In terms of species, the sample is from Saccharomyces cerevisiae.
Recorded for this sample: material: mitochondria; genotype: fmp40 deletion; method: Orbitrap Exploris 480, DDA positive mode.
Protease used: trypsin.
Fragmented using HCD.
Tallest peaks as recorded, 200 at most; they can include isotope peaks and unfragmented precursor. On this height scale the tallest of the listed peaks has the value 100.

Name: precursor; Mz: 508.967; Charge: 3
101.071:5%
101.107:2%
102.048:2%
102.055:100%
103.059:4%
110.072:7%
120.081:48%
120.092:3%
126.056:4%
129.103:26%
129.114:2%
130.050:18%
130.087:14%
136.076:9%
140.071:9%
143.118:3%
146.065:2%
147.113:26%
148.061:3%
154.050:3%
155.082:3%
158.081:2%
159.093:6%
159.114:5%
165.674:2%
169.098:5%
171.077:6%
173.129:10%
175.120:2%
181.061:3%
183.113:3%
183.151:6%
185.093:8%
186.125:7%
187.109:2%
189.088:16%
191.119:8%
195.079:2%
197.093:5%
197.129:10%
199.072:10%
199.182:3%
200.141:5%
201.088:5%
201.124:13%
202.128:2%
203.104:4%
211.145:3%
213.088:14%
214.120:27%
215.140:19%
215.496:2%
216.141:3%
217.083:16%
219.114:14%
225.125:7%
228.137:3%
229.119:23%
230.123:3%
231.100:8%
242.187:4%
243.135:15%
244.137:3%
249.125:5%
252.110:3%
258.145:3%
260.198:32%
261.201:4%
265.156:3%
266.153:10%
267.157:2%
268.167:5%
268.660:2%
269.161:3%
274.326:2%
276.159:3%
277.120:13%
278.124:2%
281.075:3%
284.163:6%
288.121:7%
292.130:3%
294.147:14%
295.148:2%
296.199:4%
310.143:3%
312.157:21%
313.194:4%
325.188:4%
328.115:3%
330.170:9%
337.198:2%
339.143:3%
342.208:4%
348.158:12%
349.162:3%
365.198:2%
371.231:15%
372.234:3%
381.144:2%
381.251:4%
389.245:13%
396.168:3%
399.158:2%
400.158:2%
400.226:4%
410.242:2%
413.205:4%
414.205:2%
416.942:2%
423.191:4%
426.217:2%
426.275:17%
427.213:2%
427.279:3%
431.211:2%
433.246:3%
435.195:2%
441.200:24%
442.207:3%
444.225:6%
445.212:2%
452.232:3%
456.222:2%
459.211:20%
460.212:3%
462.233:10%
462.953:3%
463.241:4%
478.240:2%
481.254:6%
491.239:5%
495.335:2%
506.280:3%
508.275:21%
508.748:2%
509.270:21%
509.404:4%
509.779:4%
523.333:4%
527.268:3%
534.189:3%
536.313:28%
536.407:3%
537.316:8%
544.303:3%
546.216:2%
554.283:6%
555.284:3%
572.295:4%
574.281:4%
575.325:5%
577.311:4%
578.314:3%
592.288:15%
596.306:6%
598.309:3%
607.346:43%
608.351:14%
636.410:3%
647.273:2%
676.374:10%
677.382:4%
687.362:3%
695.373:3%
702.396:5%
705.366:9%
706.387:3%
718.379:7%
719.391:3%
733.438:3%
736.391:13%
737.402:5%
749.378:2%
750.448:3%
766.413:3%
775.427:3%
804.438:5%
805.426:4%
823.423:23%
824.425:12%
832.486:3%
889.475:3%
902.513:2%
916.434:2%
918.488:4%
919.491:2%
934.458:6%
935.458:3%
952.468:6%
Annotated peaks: 147.11 -> y1 +K; 276.16 -> y2 +E; 462.23 -> y3 +W; 575.33 -> y4 +I; 676.37 -> y5 +T; 775.43 -> y6 +V; 889.48 -> y7 +N; 313.19 -> b3 +KSP; 426.28 -> b4 +I; 523.33 -> b5 +P; 636.41 -> b6 +L; 750.45 -> b7 +N; 129.10 -> y1-H2O; 130.09 -> y1-NH3; 258.15 -> y2-H2O; 444.23 -> y3-H2O; 445.21 -> y3-NH3; 330.17 -> y5-NH3^2+; 733.44 -> b7-NH3; 832.49 -> b8-NH3; 101.11 -> a1; 495.34 -> a5; 102.06 -> Imm-E; 159.09 -> Imm-W; 103.06 -> Imm-E isotope; 427.28 -> b4 isotope; 677.38 -> y5 isotope
Top hit: KSPIPLNVTIWEK
Est. probability: 90%
Runners-up: none
Chemical formula: C72H117N17O19
Calculated mass: 1523.8712 Da
Source protein: Probable NADPH:adrenodoxin oxidoreductase, mitochondrial (ARH1, P48360)
Protein positions: 37-49
Species: Saccharomyces cerevisiae